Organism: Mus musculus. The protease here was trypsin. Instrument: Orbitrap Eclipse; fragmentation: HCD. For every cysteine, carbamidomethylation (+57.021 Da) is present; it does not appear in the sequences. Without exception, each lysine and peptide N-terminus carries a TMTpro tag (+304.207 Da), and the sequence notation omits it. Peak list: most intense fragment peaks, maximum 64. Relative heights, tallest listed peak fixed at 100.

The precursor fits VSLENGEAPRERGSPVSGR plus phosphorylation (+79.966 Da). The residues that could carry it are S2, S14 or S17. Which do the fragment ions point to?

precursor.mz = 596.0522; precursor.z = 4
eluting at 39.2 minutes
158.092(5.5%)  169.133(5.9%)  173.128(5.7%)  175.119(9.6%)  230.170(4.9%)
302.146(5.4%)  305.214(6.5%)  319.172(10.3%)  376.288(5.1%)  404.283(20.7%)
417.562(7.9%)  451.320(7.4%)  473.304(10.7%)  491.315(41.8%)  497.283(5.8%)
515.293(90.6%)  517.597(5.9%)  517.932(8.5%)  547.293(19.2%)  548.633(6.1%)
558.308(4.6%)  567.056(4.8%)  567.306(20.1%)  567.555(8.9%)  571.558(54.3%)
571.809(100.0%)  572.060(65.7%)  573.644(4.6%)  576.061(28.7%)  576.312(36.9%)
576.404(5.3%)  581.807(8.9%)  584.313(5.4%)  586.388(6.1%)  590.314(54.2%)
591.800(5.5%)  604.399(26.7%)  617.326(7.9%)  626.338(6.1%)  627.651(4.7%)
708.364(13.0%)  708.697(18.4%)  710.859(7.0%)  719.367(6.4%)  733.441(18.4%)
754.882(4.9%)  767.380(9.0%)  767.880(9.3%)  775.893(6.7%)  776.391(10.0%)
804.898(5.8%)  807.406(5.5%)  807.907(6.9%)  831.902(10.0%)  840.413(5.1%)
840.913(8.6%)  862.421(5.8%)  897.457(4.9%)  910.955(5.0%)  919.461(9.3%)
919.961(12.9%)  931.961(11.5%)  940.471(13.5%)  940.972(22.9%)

Modified at S14: VSLENGEAPRERGS(+79.97)PVSGR. y3+ at 319.172 and y5+ at 515.293: consistent with S14, not with S17. The observation of b2+ at 491.315, b13+++ at 567.306 and b3+ at 604.399 is consistent with S14 and inconsistent with S2.

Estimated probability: 99%
Ions assigned: 175.119: y1+, 319.172: y3+, 515.293: y5+, 404.283: b1+, 491.315: b2+, 604.399: b3+, 733.441: b4+, 567.306: b13+++, 158.092: y1-NH3+, 302.146: y3-NH3+, 497.283: y5-H2O+, 584.313: y6-H3PO4+, 775.893: y15-H3PO4++, 840.413: y16-H3PO4++, 940.471: y18-H3PO4++, 473.304: b2-H2O+, 586.388: b3-H2O+, 376.288: a1+, 576.404: a3+, 571.558: prec-H3PO4++++, 591.800: prec-NH3++++, 305.214: tag ion, 571.809: prec-H3PO4++++ M+1, 572.060: prec-H3PO4++++ M+2, 776.391: y15-H3PO4++ M+1, 840.913: y16-H3PO4++ M+1, 940.972: y18-H3PO4++ M+1